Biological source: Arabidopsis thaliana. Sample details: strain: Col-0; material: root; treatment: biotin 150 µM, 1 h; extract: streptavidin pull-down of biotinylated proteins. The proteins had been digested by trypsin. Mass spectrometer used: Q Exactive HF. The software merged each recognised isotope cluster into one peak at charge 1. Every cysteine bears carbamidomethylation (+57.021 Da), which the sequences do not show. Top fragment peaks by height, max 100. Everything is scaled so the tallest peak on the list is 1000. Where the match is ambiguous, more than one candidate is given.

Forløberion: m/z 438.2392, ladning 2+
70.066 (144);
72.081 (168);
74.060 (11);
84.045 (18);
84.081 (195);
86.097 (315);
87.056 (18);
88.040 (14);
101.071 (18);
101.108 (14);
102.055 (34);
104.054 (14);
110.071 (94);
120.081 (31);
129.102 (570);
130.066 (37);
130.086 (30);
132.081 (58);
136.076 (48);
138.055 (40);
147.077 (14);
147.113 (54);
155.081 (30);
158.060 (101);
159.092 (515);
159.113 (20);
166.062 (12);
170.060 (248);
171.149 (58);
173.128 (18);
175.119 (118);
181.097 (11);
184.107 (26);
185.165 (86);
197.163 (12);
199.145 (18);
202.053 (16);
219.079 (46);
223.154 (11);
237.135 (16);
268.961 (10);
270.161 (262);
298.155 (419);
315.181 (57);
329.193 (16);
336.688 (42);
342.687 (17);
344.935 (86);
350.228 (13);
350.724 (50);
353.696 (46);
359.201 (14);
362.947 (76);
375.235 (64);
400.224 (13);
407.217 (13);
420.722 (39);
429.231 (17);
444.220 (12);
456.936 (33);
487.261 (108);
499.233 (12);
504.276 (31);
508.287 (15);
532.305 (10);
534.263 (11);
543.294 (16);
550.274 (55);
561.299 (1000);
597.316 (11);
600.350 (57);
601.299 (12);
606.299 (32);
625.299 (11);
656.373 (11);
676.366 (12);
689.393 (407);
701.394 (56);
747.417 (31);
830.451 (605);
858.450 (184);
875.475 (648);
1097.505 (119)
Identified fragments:
  175.119 y1
  375.235 y3
  504.276 y4
  561.299 y5
  689.393 y6
  315.181 b2
  543.294 y5-H2O
  336.688 y6-NH3^2
  298.155 b2-NH3
  429.231 parent-H2O^2
  875.475 parent
  84.045 E-H2O immonium
  84.081 K-NH3 immonium
  86.097 L/I immonium
  101.108 K immonium
  102.055 E immonium
  159.092 W immonium
Proposed peptide: WKGESLR (confident, 98%)
Calculated monoisotopic mass: 874.4661 Da; Cleavages seen: 5 of 6; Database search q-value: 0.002; Neutral mass: 874.464 Da